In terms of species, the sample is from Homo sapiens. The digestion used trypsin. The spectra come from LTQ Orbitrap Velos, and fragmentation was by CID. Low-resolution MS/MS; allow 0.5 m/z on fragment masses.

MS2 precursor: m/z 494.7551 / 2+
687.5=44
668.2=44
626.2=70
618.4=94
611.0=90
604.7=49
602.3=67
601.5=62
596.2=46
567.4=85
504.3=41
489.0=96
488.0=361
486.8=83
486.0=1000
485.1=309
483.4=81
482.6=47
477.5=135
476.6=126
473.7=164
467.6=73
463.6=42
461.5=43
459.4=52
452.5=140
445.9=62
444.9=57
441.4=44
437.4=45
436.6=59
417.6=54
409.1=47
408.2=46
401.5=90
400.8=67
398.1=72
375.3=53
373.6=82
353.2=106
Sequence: no reliable match
Neutral mass: 987.496 Da